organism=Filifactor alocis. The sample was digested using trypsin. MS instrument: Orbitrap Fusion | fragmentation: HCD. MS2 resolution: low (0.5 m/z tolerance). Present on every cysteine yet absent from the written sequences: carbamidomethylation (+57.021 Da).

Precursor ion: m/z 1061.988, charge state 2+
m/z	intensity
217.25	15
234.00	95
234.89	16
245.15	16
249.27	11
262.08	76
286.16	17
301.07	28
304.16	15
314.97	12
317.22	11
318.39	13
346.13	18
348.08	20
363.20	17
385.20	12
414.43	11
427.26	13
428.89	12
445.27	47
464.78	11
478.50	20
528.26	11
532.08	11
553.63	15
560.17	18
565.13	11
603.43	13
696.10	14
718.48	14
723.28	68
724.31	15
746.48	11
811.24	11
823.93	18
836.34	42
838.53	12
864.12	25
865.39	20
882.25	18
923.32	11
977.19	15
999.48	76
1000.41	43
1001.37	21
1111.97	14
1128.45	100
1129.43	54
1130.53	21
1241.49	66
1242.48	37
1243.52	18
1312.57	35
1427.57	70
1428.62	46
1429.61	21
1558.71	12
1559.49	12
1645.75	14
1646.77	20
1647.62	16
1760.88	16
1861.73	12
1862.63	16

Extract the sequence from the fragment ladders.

Taking the precursor at m/z 1061.988 with its charge of 2+, we get a neutral mass of 2121.961 Da.

y ions, from the C-terminus, starting at water plus a proton (19.018):
y? 317.22: +298.20 = a gap of unknown composition
y? 445.27: +128.05 = K/Q
y? 560.17: +114.90 = D
y? 723.28: +163.11 = Y
y? 836.34: +113.06 = L/I
y? 999.48: +163.14 = Y
y? 1128.45: +128.97 = E
y? 1241.49: +113.04 = L/I
y? 1312.57: +71.08 = A
y? 1427.57: +115.00 = D
y? 1558.71: +131.14 = M
y? 1645.75: +87.04 = S
y? 1861.73: +215.98 = a gap that fits D + T, or E + S (order open)
How far from the last y ion to MH+? 261.24 = a gap that fits C(+57.02) + T, or F + N, or M(+15.99) + N (order open)

We read the b series from the N-terminus, starting from a proton (1.007):
b2 262.08: +261.07 = a gap that fits C(+57.02) + T, or F + N, or M(+15.99) + N (order open)
b3 363.20: +101.12 = T
b5 565.13: +201.93 = a gap that fits A + M, or D + S, or T + T (order open)
b6 696.10: +130.97 = M
b7 811.24: +115.14 = D
b8 882.25: +71.01 = A

From b 363.20, y 1645.75 and the neutral mass: 115.03 = D

The steps fix [gap 261.07]TDSMDALEYLYD(K/Q)[gap 298.20], where a mass stands for residues that they leave open. Mass does not tell L from I, so L stands for either.

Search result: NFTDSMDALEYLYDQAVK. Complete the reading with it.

261.07 = NF (calculated 261.111)
298.20 = AVK (calculated 298.200)
The whole peptide comes to 2121.956 Da, against 2121.961 measured.

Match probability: 99%
Assignments: y9 = 1128.45 | a2 = 234.00 | y8 = 999.48 | b2 = 262.08 | y12 = 1427.57 | y6 = 723.28 | y10 = 1241.49 | y9 M+1 = 1129.43 | y4 = 445.27 | y12 M+1 = 1428.62 | y8 M+1 = 1000.41 | y7 = 836.34 | y10 M+1 = 1242.48 | y11 = 1312.57 | b8-H2O = 864.12 | b8 = 882.25 | y5 = 560.17 | b3-NH3 = 346.13 | b3 = 363.20 | y16 M+1 = 1862.63 | b2-NH3 = 245.15 | y6 M+1 = 724.31 | b6 = 696.10 | y14 = 1645.75 | y4-H2O = 427.26 | y13 = 1558.71 | y16 = 1861.73 | y3 = 317.22 | b7 = 811.24 | b5 = 565.13